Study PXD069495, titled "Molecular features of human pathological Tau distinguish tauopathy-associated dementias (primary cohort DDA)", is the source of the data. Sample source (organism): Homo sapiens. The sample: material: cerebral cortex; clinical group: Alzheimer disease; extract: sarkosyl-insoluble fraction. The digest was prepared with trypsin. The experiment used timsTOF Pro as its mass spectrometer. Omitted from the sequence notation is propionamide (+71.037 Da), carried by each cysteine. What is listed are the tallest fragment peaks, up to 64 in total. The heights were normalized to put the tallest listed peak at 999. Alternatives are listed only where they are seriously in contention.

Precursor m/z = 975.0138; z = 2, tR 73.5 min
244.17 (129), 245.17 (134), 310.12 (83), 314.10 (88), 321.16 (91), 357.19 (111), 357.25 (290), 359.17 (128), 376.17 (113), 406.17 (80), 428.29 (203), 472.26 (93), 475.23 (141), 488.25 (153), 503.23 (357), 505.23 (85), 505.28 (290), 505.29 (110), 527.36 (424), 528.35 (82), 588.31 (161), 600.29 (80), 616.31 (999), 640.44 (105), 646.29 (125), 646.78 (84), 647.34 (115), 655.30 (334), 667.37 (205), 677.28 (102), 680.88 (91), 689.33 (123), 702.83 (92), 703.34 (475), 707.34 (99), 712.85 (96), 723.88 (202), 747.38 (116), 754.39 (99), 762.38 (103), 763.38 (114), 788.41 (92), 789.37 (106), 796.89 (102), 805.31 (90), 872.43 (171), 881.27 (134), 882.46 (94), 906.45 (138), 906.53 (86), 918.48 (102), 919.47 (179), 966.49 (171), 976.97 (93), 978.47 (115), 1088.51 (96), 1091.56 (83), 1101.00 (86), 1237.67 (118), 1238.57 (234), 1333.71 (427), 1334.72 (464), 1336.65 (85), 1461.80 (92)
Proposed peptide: LPYNQPGTCYTLVALPK
Confidence: 0.99
PTMs: only the fixed ones; Chemical formula: C90H141N21O25S; Mass error: +0.1 ppm; Matched intensity: 41%; Backbone bonds with an ion: 9 of 16; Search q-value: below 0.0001; From protein: Coatomer subunit gamma-1 (COPG1, Q9Y678); Location: 698-714; Protein's organism: Homo sapiens; Observed mass: 1948.013 Da; Peptide ends: one end was not made by the enzyme; Order not fixed by the main ion series: P2-Y3, P6-T11, P16-K17
Identified fragments: y(2) = 244.17, y(3) = 357.25, y(4) = 428.29, y(5) = 527.36, y(6) = 640.44, y(12) = 1333.71, y(12)++ = 667.37, y(13) = 1461.80, y(14)++ = 788.41, y(16)++ = 918.48, b(4) = 488.25, b(5) = 616.31, prec-NH3++ = 966.49, int. YNQ = 406.17, int. PYNQ = 503.23, y(12) M+1 = 1334.72